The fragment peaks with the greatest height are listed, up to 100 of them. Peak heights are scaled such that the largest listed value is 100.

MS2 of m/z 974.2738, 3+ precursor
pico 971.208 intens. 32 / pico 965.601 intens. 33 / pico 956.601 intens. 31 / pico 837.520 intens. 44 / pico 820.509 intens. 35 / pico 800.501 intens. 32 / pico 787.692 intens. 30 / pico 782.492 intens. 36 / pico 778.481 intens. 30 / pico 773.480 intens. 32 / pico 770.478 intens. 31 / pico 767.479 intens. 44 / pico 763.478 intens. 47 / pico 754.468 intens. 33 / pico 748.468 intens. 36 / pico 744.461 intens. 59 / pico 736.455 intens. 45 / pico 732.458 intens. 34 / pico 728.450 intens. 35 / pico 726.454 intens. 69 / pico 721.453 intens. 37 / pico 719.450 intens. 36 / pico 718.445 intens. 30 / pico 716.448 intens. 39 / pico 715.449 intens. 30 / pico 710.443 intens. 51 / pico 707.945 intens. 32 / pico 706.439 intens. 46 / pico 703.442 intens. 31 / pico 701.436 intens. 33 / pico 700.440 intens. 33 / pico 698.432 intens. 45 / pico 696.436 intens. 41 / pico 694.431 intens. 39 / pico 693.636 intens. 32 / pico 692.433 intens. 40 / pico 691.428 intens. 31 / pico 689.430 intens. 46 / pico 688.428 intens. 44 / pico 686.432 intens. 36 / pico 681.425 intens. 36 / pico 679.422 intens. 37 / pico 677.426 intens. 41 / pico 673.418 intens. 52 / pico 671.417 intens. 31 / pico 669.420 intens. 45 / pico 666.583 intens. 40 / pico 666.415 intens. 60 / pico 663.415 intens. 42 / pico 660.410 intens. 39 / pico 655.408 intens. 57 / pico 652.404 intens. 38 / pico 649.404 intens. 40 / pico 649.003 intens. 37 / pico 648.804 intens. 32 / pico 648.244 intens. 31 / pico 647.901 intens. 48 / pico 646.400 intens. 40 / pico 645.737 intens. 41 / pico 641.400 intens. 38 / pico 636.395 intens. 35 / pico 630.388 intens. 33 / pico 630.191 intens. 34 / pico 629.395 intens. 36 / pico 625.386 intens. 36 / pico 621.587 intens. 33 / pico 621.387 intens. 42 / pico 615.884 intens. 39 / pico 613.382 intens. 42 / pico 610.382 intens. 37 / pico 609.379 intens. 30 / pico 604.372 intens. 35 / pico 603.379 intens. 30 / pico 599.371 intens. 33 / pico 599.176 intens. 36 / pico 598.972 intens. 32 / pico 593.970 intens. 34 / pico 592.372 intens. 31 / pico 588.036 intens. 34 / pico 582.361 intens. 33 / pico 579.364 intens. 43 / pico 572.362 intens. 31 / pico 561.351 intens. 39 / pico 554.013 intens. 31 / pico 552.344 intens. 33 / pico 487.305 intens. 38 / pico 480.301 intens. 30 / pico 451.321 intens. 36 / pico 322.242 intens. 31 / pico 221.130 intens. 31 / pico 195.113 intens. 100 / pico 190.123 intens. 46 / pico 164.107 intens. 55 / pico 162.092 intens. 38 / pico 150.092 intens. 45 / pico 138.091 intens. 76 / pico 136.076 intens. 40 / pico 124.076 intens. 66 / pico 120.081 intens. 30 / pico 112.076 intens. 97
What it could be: not identified
Measured neutral mass: 2919.800 Da

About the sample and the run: organism=Homo sapiens. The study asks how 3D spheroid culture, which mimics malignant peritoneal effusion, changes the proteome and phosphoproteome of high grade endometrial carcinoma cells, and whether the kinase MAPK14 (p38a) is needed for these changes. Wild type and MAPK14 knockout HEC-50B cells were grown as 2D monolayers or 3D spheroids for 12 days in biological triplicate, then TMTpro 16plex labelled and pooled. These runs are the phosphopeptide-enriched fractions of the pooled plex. Experimental condition: strain: HEC-50B; material: cells; time: 12 days culture; extract: phosphopeptides (Fe-NTA enrichment); mixed conditions: wild type and MAPK14 knockout, 2D monolayer and 3D spheroid; fraction: 3. Enzyme used for proteolysis: trypsin. Note that the data were acquired on Orbitrap Exploris 480 with HCD fragmentation.